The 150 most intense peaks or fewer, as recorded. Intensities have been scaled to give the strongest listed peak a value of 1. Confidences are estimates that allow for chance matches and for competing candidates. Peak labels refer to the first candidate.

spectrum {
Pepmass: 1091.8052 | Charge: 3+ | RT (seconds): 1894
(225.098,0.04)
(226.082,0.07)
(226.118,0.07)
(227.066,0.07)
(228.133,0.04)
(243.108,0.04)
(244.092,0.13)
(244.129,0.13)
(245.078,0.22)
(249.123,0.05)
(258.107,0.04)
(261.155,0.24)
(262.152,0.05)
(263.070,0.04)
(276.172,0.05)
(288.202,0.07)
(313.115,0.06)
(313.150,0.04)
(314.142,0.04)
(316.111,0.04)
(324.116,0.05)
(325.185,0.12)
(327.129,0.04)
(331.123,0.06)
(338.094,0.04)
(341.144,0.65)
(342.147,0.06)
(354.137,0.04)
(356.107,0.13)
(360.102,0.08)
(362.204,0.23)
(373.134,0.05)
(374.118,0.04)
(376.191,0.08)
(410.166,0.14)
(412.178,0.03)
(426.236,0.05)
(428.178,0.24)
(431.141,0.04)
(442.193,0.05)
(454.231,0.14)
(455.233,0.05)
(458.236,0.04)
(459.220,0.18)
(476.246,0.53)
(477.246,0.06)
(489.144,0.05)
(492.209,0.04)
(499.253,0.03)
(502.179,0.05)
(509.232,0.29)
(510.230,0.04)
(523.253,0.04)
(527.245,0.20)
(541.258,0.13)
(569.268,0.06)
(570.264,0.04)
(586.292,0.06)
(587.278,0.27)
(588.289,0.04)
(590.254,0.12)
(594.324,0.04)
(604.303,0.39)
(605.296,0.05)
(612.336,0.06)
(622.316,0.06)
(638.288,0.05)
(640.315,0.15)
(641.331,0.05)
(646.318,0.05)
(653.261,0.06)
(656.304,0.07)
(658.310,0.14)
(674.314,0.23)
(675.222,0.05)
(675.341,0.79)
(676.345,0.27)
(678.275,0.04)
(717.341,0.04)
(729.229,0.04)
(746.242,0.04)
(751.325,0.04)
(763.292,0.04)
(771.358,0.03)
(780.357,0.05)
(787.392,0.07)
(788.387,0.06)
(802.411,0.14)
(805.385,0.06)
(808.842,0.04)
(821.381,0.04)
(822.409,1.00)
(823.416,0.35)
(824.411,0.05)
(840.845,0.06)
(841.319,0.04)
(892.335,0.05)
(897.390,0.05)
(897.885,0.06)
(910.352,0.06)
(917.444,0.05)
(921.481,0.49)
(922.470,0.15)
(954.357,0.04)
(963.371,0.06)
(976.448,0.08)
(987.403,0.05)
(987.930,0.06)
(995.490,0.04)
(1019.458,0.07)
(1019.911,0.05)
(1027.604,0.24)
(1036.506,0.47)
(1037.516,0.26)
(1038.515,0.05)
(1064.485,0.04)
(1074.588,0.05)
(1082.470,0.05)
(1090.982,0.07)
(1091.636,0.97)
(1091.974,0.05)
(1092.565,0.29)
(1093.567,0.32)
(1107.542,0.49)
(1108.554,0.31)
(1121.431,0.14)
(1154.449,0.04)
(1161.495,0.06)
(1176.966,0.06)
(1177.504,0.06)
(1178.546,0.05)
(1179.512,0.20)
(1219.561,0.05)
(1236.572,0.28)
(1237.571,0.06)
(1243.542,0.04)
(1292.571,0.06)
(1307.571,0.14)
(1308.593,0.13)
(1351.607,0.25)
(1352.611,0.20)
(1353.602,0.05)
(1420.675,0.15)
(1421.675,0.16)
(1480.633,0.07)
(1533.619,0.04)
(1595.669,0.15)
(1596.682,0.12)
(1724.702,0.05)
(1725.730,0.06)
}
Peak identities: 261.16 is y2 +NK | 362.20 is y3 +T | 476.25 is y4 +N | 604.30 is y5 +Q | 675.34 is y6 +A | 822.41 is y7 +F | 921.48 is y8 +V | 1036.51 is y9 +D | 1107.54 is y10 +A | 1236.57 is y11 +E | 1351.61 is y12 +D | 1480.63 is y13 +E | 1595.67 is y14 +D | 1724.70 is y15 +E | 325.19 is b3 +IPN | 454.23 is b4 +E | 541.26 is b5 +S | 640.32 is b6 +V | 787.39 is b7 +F | 1292.57 is b11 | 897.39 is b15++ | 1176.97 is b20++ | 244.13 is y2-NH3 | 458.24 is y4-H2O | 459.22 is y4-NH3 | 586.29 is y5-H2O | 587.28 is y5-NH3 | 658.31 is y6-NH3 | 805.39 is y7-NH3 | 1019.46 is y9-NH3 | 1219.56 is y11-NH3 | 523.25 is b5-H2O | 622.32 is b6-H2O | 638.29 is b11-NH3++ | 426.24 is a4 | 612.34 is a6 | 226.08 is internal-NE-H2O | 227.07 is internal-ED-H2O | 243.11 is internal-QN | 244.09 is internal-NE | 245.08 is internal-ED | 258.11 is internal-QE | 263.07 is internal-DM(ox) | 276.17 is internal-FK | 313.12 is internal-NES-H2O | 316.11 is internal-DEA | 331.12 is internal-NES | 341.14 is internal-PNE | 356.11 is internal-EED-H2O | 360.10 is internal-DED | 373.13 is internal-DQE | 374.12 is internal-EED | 428.18 is internal-PNES | 431.14 is internal-DEAD | 489.14 is internal-EDED | 502.18 is internal-DQEE | 527.25 is internal-PNESV | 674.31 is internal-PNESVF | 342.15 is internal-PNE isotope | 455.23 is b4 isotope | 477.25 is y4 isotope | 676.35 is y6 isotope | 823.42 is y7 isotope | 824.41 is y7 2nd isotope | 897.89 is b15++ isotope | 1037.52 is y9 isotope | 1038.52 is y9 2nd isotope | 1108.55 is y10 isotope | 1237.57 is y11 isotope | 1352.61 is y12 isotope | 1596.68 is y14 isotope
Peptide candidates:
- IPNESVFKDM(ox)DQEEDEDEADVFAQNTNK	0.99
Modifications: oxidation on M10
Elemental formula: C136H205N35O57S
Bond coverage: 20 of 27
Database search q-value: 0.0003
Organism: Saccharomyces cerevisiae
Order not shown by the fragments: I1-N3, K8-D11, Q12-E13, N27-K28

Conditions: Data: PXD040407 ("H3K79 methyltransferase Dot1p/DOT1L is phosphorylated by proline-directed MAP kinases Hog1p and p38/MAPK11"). Source species: Saccharomyces cerevisiae. The sample: material: purified Dot1p protein (gel band). Protease used: trypsin. Note that the instrument was Q Exactive HF.